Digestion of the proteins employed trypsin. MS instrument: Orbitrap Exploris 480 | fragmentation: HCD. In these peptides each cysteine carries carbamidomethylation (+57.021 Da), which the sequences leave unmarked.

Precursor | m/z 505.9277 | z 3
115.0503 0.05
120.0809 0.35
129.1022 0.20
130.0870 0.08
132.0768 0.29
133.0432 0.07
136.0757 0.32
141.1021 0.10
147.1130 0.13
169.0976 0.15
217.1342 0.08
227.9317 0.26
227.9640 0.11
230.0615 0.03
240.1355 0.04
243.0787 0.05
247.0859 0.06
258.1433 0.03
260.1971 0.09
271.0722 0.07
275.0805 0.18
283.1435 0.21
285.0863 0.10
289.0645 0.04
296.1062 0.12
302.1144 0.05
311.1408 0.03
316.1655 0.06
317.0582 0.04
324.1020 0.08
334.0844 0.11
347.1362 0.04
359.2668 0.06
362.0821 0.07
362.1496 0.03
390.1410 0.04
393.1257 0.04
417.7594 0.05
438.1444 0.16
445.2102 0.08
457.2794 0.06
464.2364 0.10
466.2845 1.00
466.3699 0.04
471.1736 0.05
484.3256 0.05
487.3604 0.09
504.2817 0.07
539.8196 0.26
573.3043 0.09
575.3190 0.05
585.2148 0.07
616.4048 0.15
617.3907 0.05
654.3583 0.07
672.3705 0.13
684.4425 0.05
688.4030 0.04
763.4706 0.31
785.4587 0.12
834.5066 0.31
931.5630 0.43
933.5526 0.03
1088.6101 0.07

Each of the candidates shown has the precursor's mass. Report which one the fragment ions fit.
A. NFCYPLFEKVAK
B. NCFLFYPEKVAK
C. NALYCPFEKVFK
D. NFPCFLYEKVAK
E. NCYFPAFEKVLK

Best fit: E
Matches among the b and y ions: 6 for A, 2 for B, 1 for C, 1 for D and 14 for E.

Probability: 99%
Fragment ions:
  147.1130 y1
  260.1971 y2
  359.2668 y3
  487.3604 y4
  616.4048 y5
  763.4706 y6
  834.5066 y7
  417.7594 y7^2+
  931.5630 y8
  466.2845 y8^2+
  539.8196 y9^2+
  275.0805 b2
  438.1444 b3
  585.2148 b4
  129.1022 y1-H2O
  130.0870 y1-NH3
  457.2794 y8-H2O^2+
  247.0859 a2
  141.1021 int. PA-CO
  169.0976 int. PA
  240.1355 int. EK-H2O
  258.1433 int. EK
  283.1435 int. YF-CO
  296.1062 int. CY-CO
  311.1408 int. YF
  316.1655 int. FPA
  324.1020 int. CY
  445.2102 int. PAFE
  471.1736 int. CYF
  504.2817 int. FEKV
  573.3043 int. PAFEK
  672.3705 int. PAFEKV
  120.0809 Imm-F
  133.0432 Imm-C(cam)
  136.0757 Imm-Y